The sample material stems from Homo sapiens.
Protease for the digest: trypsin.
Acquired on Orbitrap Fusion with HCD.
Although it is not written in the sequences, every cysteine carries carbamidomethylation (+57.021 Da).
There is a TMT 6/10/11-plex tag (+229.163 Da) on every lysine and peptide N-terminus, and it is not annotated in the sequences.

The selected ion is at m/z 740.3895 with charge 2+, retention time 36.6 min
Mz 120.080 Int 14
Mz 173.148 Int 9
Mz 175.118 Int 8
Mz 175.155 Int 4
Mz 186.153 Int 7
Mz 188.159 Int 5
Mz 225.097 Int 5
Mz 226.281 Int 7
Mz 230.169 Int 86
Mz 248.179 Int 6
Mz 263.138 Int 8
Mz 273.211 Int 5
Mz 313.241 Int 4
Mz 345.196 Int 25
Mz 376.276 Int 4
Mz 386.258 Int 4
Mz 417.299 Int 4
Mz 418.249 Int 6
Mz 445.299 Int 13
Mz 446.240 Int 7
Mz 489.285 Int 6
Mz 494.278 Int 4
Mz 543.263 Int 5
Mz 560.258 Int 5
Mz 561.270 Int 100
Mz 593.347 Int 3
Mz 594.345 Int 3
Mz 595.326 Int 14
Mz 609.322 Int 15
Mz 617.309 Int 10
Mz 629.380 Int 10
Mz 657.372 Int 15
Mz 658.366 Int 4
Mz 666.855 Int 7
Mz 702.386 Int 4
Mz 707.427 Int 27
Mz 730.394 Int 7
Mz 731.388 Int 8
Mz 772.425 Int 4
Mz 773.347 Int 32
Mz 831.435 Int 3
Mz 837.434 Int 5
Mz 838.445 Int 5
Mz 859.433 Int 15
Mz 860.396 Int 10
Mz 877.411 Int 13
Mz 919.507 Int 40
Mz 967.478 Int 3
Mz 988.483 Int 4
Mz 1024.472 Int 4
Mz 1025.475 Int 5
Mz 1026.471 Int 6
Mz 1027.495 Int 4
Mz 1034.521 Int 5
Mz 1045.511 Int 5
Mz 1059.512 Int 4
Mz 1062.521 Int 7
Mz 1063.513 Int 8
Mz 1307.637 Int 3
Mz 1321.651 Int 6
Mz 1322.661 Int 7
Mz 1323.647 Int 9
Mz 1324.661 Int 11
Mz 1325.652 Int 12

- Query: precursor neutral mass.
  Mass (neutral) 1478.764 Da, computed as (m/z − 1.00728) × 2.

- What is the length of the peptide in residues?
  A total of 9 residues.

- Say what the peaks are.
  {"y2": 263.14, "y4": 707.43, "y6": 919.51, "b1": 345.20, "b2": 446.24, "b3": 561.27, "b5": 773.35, "b7++": 609.32, "b3-H2O": 543.26, "a2": 418.25, "precursor-H2O++": 731.39, "internal SK-CO": 417.30, "internal SK": 445.30, "internal PDSK": 657.37, "imm F": 120.08, "intact tag": 230.17}

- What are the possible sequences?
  {"DTDPDSKPF": "very strong"}

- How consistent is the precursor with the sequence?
  theoretical_mz=740.3902; error=-1.0 ppm.

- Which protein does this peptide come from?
  Septin-6 (SEPTIN6, Q14141), residues 310 to 318 (other genes whose proteins hold it: 1).

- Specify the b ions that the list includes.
  b1, b2, b3, b5 and b7.

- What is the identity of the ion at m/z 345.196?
  Identity of m/z 345.196: b1 - the first residue (D), charge 1+.